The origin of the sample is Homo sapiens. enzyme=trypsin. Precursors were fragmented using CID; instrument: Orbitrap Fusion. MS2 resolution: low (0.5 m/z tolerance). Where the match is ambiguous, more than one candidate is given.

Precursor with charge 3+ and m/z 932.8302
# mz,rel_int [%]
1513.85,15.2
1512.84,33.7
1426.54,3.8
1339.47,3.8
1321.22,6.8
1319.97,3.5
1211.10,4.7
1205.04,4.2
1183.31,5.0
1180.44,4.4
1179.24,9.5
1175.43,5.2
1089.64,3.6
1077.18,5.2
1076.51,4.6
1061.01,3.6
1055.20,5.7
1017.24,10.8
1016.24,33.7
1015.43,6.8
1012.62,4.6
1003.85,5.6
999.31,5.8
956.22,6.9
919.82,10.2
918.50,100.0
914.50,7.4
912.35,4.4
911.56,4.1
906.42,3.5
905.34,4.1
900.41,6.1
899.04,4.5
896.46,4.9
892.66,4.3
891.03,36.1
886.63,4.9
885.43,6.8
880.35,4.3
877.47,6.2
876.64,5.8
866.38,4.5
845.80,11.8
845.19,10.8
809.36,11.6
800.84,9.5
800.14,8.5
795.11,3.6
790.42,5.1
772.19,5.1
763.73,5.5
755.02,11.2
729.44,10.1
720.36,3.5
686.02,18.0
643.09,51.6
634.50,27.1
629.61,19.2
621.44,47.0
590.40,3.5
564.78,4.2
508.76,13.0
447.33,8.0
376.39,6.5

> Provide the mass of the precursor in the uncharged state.
2795.469 Da = 3 × (m/z − 1.00728).

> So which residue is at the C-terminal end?
K (lysine).

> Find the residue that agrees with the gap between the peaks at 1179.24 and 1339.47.
The peaks are 160.23 apart, matching cysteine (C) with carbamidomethylation with residue mass 160.03.

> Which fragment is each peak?
447.33 = y2, 508.76 = y7^2+, 564.78 = b6^2+, 590.40 = y8^2+, 629.61 = b7^2+, 686.02 = b8^2+, 729.44 = b9^2+, 790.42 = y5, 800.84 = b10-NH3^2+ or b10-H2O^2+, 809.36 = b10^2+, 891.03 = b11^2+, 1003.85 = b13^2+, 1016.24 = y7, 1017.24 = y7 13C, 1175.43 = b16^2+, 1179.24 = y8, 1180.44 = y8 13C, 1211.10 = b17^2+, 1339.47 = y9, 1426.54 = y10

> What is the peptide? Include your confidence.
1. [+229.1629]-AK[+229.1629]EVLEEISC[+57.0215]YPENNDAK[+229.1629]: very strong, 99%

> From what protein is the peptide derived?
Peripheral plasma membrane protein CASK (CASK, O14936), residues 409 to 426.

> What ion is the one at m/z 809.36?
Ion: b10^2+. m/z: 809.36. Corresponds to the first 10 residues (AKEVLEEISC), charge 2+.